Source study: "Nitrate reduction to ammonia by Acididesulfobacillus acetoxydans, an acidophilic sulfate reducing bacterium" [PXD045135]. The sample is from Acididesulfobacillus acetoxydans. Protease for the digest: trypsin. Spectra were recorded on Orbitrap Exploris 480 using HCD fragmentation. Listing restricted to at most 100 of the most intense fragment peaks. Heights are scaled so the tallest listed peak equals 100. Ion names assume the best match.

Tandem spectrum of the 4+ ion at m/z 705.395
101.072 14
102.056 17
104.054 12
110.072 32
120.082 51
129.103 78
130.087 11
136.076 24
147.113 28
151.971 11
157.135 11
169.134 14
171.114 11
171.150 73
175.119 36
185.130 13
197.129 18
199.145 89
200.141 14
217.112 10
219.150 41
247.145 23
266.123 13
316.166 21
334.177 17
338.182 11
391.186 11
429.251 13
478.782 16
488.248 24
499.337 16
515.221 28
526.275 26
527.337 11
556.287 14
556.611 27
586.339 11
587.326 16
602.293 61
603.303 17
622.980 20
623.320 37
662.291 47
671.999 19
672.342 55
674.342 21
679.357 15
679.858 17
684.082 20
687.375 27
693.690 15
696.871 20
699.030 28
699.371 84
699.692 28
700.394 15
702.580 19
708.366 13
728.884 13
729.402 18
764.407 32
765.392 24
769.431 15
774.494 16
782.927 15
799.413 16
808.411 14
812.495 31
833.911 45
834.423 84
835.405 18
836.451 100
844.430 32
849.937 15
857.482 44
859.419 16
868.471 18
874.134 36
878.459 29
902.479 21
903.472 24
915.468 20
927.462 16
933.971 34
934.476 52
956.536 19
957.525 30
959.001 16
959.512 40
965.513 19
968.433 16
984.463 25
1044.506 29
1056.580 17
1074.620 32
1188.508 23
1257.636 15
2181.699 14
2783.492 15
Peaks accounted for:
Q immonium 101.07
E immonium 102.06
M immonium 104.05
a2+ 171.15
y1+ 175.12
b2+ 199.15
y6+ 602.29
y13++ 679.36
y13++ M+1 679.86
y14++ 728.88
y15++ 764.41
y24+++ 836.45
y8+ 844.43
y25+++ 874.13
y17++ 878.46
y9+ 957.53
y10+ 1056.58
Candidate: VVLPGLRQEAPMAVTAEVLNKPGSGER
Reliability: probable
Mods: none; Chemical formula: C122H208N36O38S; Calculated mass: 2817.5171 Da; Explained intensity: 24%; Backbone bonds with an ion: 11 of 26; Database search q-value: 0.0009; Protein match: M42 glutamyl aminopeptidase protein (DEACI_1929, A0A8S0Y2W0); Taxon: Acididesulfobacillus acetoxydans